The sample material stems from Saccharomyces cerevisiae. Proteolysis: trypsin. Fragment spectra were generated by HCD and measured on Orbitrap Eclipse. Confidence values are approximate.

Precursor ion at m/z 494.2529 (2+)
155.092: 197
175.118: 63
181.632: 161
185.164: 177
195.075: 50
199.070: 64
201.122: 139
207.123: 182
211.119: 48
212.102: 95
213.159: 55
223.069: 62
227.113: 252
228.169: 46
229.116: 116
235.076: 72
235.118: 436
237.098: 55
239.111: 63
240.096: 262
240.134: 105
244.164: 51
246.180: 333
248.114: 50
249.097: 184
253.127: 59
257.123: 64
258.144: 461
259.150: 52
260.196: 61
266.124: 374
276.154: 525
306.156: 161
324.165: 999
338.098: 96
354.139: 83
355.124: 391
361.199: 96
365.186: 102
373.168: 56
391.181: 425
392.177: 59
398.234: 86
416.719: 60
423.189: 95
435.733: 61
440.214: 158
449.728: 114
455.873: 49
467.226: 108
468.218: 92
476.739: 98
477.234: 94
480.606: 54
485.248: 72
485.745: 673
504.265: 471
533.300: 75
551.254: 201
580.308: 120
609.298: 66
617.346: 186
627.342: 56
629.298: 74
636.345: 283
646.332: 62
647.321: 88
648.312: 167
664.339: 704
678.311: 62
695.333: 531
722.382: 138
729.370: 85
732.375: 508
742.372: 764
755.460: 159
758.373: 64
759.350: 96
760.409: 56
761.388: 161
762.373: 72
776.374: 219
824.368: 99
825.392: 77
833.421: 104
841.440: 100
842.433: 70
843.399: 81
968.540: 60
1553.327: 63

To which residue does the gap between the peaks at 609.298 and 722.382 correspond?
The separation is 113.084, consistent with leucine or isoleucine (L/I) at residue mass 113.084.

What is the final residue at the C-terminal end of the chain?
Alanine (A)

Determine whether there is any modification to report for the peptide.
Nope.

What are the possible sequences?
HQLDGIPHA (0.99)

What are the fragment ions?
y2 227.113
y3 324.165
y6 609.298
y7 722.382
b2 266.124
b5 551.254
b6 664.339
b7 761.388
b8^2 449.728
y3-H2O 306.156
y8-H2O^2 416.719
b2-H2O 248.114
b2-NH3 249.097
b3-H2O 361.199
b6-H2O 646.332
a6 636.345
p-H2O^2 485.248